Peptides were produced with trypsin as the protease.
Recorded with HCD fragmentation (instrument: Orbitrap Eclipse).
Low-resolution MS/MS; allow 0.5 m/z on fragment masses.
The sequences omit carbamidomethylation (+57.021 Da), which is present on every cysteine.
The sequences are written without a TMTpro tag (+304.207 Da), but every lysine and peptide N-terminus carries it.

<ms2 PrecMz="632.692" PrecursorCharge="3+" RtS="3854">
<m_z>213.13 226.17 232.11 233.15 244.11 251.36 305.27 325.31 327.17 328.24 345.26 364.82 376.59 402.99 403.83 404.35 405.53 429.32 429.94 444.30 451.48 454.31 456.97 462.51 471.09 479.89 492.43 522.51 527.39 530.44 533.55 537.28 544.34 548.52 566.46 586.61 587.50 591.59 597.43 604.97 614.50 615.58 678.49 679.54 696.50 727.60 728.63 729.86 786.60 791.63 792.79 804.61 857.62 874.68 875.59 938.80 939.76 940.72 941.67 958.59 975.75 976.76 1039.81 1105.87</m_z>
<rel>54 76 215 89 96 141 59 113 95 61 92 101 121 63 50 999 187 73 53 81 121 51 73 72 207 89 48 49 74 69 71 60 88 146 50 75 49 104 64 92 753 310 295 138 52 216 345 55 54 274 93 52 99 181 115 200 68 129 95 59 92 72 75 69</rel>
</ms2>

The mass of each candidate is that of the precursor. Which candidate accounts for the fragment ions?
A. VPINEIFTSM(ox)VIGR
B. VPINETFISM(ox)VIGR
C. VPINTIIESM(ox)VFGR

VPINETFISM(ox)VIGR (B). b and y ions matched: 10 for A, 14 for B and 4 for C.

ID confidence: almost certain, 99%
Fragment annotation:
232.11  y2
345.26  y3
404.35  b1
405.53  b1 M+1
444.30  y4
586.61  a3
591.59  y5
614.50  b3
615.58  b3 M+1
678.49  y6
679.54  y6 M+1
728.63  b4
791.63  y7
792.79  y7 M+1
857.62  b5
938.80  y8
939.76  y8 M+1
940.72  b6-H2O
958.59  b6
1039.81  y9
1105.87  b7